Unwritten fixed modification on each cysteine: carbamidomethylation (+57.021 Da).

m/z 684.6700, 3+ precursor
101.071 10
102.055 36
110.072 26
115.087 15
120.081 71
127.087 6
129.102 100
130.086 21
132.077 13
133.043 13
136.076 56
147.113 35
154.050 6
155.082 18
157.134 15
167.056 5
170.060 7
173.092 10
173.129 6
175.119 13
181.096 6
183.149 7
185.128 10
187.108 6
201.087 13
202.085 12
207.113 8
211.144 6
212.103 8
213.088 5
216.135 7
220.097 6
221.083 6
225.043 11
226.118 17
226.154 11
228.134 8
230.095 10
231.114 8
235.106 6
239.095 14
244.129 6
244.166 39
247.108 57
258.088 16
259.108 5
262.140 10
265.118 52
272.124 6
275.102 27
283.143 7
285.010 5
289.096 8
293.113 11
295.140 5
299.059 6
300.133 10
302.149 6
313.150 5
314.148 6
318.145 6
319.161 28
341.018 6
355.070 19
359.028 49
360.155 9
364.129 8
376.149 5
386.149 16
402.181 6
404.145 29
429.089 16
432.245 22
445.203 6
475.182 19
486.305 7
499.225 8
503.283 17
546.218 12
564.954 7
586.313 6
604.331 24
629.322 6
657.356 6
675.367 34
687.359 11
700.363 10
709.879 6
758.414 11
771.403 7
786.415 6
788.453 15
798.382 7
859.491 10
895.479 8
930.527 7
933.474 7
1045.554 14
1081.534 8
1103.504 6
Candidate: EYEAALN[+0.9840]SKDAALATALGDK [60%] / EYEAALNSKDAALATALGDK with an M+1 precursor [30%]
Organism: Homo sapiens
What each peak is (best match): y1 at 147.113 | y2 at 262.140 | y3 at 319.161 | y4 at 432.245 | y5 at 503.283 | y6 at 604.331 | y7 at 675.367 | y8 at 788.453 | y9 at 859.491 | y10 at 930.527 | y11 at 1045.554 | b2 at 293.113 | y1-H2O at 129.102 | y1-NH3 at 130.086 | y2-H2O at 244.129 | y7-H2O at 657.356 | b2-H2O at 275.102 | b3-H2O at 404.145 | b4-H2O at 475.182 | b5-H2O at 546.218 | a1 at 102.055 | a2 at 265.118 | internal-EAA at 272.124 | Imm-Y at 136.076

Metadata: In terms of species, the sample is from Homo sapiens. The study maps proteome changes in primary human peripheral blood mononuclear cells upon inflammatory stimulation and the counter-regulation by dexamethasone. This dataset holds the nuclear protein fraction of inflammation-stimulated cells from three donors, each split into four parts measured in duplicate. The protease here was trypsin. Peptide fragmentation: HCD.